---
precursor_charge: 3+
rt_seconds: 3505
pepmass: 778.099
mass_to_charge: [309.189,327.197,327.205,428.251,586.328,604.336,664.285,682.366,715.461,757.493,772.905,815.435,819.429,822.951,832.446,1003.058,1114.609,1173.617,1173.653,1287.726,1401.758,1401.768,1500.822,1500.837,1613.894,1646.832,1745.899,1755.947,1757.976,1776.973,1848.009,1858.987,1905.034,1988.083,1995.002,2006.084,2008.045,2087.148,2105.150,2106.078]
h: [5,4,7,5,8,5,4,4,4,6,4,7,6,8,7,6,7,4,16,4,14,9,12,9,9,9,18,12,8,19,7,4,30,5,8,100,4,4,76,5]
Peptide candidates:
#1 NLVTGAYLVN(deam)ITDEAGKVVLNK, 80%
Neutral mass: 2331.275 Da
Annotated peaks: 2006.08 y19, 2105.15 y20, 1905.03 y18, 1776.97 y16, 1173.65 y11, 1401.76 y13, 1500.82 y14, 327.21 b3, 1848.01 y17, 815.44 b8-NH3, 757.49 y7, 1988.08 y19-H2O, 428.25 b4, 309.19 b3-H2O, 2087.15 y20-H2O

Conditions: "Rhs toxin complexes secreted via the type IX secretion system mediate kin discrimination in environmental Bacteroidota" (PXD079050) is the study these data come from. Source organism: Chryseobacterium nematophagum. The sample: material: culture supernatant (secreted proteins); genotype: wild type; time: overnight culture; extract: TCA precipitation. Cleavage enzyme: trypsin. Run on timsTOF HT.